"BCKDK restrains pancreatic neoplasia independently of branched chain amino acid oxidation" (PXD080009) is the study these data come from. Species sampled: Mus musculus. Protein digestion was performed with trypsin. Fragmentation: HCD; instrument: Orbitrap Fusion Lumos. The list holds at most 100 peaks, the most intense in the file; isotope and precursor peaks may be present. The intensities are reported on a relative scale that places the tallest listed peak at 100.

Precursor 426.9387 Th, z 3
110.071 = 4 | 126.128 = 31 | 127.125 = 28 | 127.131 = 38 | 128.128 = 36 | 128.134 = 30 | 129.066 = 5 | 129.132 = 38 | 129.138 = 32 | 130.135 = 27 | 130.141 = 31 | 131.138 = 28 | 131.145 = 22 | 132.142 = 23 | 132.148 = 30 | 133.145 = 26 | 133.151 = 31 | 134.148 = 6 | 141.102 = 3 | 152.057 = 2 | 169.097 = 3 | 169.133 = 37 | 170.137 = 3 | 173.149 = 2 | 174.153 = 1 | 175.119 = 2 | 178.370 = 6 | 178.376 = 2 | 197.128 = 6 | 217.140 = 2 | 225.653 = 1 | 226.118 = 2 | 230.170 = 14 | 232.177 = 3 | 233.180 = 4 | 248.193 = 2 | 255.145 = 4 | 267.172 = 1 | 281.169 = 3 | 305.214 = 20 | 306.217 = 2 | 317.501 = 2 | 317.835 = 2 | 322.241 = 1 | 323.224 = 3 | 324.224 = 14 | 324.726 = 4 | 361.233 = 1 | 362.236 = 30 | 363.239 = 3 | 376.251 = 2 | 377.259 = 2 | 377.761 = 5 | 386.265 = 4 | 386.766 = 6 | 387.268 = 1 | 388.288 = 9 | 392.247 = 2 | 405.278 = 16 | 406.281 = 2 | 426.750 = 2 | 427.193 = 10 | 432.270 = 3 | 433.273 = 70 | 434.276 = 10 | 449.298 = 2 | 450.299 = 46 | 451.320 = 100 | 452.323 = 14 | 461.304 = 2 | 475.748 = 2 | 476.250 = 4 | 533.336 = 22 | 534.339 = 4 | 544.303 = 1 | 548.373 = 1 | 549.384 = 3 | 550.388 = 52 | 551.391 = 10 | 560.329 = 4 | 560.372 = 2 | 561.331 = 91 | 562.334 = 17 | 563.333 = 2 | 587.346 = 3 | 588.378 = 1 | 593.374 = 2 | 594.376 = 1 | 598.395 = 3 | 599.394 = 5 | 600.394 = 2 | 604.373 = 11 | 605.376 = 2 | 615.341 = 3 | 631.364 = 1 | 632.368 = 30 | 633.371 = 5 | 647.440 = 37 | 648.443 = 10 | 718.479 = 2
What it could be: {"(+304.21)-GAQAPVK(+304.21)": 0.99}
PTMs: a TMTpro tag on the N-terminus and a TMTpro tag on K7; Theoretical neutral mass: 1277.7953 Da; Mass error: -0.8 ppm; Bonds covered: 6 of 6; Measured neutral mass: 1277.794 Da; Residues whose order the peaks leave open: none
Peak identities:
y(1): 451.320
b(3): 561.331
b(2): 433.273
y(2): 550.388
reporter ion: 129.132
reporter ion: 127.131
y(3): 647.440
int(PV-CO): 169.133
reporter ion: 128.128
reporter ion: 129.138
reporter ion: 133.151
reporter ion: 126.128
reporter ion: 130.141
b(1): 362.236
b(4): 632.368
reporter ion: 128.134
reporter ion: 132.148
reporter ion: 127.125
reporter ion: 131.138
reporter ion: 130.135
reporter ion: 133.145
reporter ion: 132.142
reporter ion: 131.145
a(3): 533.336
whole tag: 305.214
b(3) isotope: 562.334
a(2): 405.278
y(1) isotope: 452.323
y(3)++: 324.224
a(4): 604.373
b(2) isotope: 434.276
y(2) isotope: 551.391
y(3) isotope: 648.443
reporter ion: 134.148
int(PV): 197.128
b(4) isotope: 633.371
a(3) isotope: 534.339
y(3)++ isotope: 324.726
b(1) isotope: 363.239
int(AP-CO): 141.102
int(PV-CO) isotope: 170.137
b(4)-NH3: 615.341
int(AP): 169.097
a(4) isotope: 605.376
whole tag isotope: 306.217
a(2) isotope: 406.281
y(4): 718.479
b(3) 2nd isotope: 563.333
b(3)-NH3: 544.303